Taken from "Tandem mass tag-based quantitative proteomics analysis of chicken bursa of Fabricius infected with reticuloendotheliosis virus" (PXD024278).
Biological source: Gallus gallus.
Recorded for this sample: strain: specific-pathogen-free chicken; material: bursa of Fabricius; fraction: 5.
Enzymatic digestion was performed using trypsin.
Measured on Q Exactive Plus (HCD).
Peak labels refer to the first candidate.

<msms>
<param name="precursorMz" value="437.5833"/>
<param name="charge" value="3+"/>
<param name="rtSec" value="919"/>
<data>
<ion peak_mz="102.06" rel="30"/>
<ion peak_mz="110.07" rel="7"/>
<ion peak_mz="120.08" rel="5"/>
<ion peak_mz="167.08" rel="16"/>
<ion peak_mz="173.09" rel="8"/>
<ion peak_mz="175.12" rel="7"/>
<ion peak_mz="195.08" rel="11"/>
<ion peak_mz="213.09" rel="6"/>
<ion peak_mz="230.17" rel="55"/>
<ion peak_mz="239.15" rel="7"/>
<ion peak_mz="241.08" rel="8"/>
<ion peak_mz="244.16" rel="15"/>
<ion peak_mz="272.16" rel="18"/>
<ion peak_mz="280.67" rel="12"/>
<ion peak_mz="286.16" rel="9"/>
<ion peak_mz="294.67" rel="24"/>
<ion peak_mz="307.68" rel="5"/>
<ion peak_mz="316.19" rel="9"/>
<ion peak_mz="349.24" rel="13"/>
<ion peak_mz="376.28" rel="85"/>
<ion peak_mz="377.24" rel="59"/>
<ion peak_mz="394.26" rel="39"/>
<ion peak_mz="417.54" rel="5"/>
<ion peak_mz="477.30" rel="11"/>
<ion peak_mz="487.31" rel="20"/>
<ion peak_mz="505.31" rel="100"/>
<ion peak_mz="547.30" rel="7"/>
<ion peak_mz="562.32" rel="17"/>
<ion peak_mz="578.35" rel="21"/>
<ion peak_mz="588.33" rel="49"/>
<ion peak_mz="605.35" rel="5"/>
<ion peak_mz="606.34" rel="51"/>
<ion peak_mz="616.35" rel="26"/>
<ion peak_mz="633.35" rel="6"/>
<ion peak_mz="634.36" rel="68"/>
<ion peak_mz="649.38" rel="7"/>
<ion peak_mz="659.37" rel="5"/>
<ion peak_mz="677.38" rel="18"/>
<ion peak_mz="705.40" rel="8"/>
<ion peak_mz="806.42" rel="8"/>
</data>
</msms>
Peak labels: 376.28: y1 +K[TMT6plex], 634.36: y3 +EE, 705.40: y4 +A, 377.24: b1 +[TMT6plex]-F, 606.34: b3 +QT, 677.38: b4 +A, 806.42: b5 +E, 487.31: y2-H2O, 244.16: y2-H2O²⁺, 616.35: y3-H2O, 588.33: b3-H2O, 659.37: b4-H2O, 349.24: a1, 477.30: a2, 578.35: a3, 649.38: a4, 173.09: internal-TA, 102.06: imm(E), 120.08: imm(F), 230.17: cleaved tag
Ranking:
  [TMT6plex]-FQTAEEK[TMT6plex], probability 0.99
Theoretical neutral mass: 1309.7284 Da